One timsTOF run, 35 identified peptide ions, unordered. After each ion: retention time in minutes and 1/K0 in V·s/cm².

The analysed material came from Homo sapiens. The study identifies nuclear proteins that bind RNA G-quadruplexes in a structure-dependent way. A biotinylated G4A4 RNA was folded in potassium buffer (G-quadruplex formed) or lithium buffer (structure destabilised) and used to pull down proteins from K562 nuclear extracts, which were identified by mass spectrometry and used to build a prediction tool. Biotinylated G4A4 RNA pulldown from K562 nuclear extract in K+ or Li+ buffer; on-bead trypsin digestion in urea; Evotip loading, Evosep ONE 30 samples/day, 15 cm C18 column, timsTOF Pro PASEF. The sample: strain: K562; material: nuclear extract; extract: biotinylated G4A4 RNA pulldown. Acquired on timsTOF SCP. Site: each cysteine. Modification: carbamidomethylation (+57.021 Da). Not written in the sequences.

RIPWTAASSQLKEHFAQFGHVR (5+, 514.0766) RT 28.1 min; 1/K0 = 0.829
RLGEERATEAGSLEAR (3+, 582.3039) RT 12.8 min; 1/K0 = 0.856
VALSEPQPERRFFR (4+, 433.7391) RT 20.2 min; 1/K0 = 0.761
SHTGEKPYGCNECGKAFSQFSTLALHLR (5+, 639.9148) RT 29.0 min; 1/K0 = 0.930
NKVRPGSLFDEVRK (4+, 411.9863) RT 16.4 min; 1/K0 = 0.746
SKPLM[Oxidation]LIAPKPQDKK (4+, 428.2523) RT 12.9 min; 1/K0 = 0.718
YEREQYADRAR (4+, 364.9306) RT 8.1 min; 1/K0 = 0.695
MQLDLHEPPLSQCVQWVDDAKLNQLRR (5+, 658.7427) RT 32.4 min; 1/K0 = 0.930
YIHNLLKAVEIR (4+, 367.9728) RT 24.2 min; 1/K0 = 0.739
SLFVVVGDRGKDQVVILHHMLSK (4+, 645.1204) RT 30.5 min; 1/K0 = 0.894
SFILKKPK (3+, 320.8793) RT 12.1 min; 1/K0 = 0.666
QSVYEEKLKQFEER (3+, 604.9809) RT 22.8 min; 1/K0 = 0.870
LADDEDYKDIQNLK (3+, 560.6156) RT 21.1 min; 1/K0 = 0.829
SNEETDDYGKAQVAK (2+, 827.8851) RT 10.9 min; 1/K0 = 1.041
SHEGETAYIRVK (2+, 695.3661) RT 12.4 min; 1/K0 = 0.988
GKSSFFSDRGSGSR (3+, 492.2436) RT 11.8 min; 1/K0 = 0.794
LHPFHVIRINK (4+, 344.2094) RT 16.2 min; 1/K0 = 0.711
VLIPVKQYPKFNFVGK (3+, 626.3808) RT 27.5 min; 1/K0 = 0.961
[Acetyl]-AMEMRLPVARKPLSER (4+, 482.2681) RT 22.7 min; 1/K0 = 0.773
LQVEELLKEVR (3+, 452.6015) RT 32.0 min; 1/K0 = 0.800
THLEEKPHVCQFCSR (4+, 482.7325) RT 12.3 min; 1/K0 = 0.787
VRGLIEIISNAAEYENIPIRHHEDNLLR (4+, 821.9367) RT 35.2 min; 1/K0 = 0.975
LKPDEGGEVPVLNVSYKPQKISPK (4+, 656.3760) RT 21.7 min; 1/K0 = 0.943
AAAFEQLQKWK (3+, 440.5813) RT 23.9 min; 1/K0 = 0.739
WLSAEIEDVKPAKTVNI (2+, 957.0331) RT 29.8 min; 1/K0 = 1.184
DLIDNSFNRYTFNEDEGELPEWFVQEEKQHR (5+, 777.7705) RT 38.0 min; 1/K0 = 0.918
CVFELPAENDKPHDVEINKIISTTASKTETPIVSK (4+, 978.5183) RT 30.3 min; 1/K0 = 1.135
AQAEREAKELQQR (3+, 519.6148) RT 9.2 min; 1/K0 = 0.777
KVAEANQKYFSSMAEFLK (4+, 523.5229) RT 30.0 min; 1/K0 = 0.802
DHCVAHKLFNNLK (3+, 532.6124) RT 16.5 min; 1/K0 = 0.840
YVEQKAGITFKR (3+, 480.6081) RT 13.7 min; 1/K0 = 0.780
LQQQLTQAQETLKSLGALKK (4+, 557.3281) RT 29.0 min; 1/K0 = 0.809
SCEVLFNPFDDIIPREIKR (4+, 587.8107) RT 37.4 min; 1/K0 = 0.860
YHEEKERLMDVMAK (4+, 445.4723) RT 16.5 min; 1/K0 = 0.766
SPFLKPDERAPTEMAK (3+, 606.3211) RT 17.2 min; 1/K0 = 0.913